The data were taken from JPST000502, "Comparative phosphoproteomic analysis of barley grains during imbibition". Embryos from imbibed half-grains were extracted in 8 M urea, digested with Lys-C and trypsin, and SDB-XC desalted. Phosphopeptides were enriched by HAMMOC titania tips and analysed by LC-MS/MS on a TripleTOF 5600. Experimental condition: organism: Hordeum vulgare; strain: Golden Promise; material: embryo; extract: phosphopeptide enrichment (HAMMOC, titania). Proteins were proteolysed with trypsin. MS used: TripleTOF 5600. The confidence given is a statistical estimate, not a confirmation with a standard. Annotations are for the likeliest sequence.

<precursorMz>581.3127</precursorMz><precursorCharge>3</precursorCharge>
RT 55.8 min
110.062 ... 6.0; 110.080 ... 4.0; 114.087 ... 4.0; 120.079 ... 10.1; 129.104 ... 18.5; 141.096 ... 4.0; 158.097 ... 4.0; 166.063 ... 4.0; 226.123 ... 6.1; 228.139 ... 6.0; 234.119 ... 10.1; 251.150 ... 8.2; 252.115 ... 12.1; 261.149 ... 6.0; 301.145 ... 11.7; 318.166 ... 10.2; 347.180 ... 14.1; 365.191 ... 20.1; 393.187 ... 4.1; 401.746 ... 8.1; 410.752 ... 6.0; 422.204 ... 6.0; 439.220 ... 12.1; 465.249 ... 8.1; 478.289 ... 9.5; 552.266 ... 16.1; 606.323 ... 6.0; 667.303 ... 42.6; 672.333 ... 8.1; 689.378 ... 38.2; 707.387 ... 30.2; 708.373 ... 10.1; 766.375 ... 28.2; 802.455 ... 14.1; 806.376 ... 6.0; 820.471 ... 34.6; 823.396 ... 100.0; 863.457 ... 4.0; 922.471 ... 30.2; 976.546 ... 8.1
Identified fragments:
y4	465.249
y6	667.303
y7	766.375
y8	823.396
y9	922.471
y14 2+	689.378
b2	251.150
b3	365.191
b7	707.387
b8	820.471
b10	976.546
y1-H2O	129.104
y3-NH3	301.145
y8-NH3	806.376
b3-H2O	347.180
b8-H2O	802.455
Imm-F	120.079
Possible identities:
1) IHNIGATLVGVDSFGNK (confidence 99%)
PTMs: none
Molecular formula: C77H124N22O24
Explained intensity: 72%
Neutral mass: 1740.916 Da
Residues whose order the peaks leave open: I1-H2, I4-T7, D12-S13, F14-K17